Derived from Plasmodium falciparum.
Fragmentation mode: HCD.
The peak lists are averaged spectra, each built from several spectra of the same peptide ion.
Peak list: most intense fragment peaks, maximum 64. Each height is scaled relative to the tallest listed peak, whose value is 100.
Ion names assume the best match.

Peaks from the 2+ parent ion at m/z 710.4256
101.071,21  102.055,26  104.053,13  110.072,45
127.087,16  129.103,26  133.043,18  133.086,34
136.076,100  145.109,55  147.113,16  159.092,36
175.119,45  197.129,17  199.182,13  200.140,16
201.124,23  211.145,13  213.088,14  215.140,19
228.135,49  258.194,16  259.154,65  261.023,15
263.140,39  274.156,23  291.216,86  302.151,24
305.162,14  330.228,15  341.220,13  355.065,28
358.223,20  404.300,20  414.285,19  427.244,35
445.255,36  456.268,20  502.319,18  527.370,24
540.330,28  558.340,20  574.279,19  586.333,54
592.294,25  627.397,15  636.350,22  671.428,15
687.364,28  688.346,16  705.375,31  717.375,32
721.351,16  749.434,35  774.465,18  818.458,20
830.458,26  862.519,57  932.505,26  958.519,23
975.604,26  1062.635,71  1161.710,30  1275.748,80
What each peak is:
y1	175.12
y5	636.35
y6	749.43
y7	862.52
y8	975.60
y9	1062.64
y10	1161.71
b1	259.15
b2	358.22
b3	445.26
b4	558.34
b5	671.43
y2-NH3	305.16
b3-H2O	427.24
b4-H2O	540.33
a2	330.23
whole tag	145.11
Candidate peptides:
  [iTRAQ4plex]-NVSIILSNIFR [0.99]
PTMs: an iTRAQ 4-plex tag on the N-terminus | Elemental formula: C62[13C]3H110N17[15N]O17 | Calculated mass: 1418.8367 Da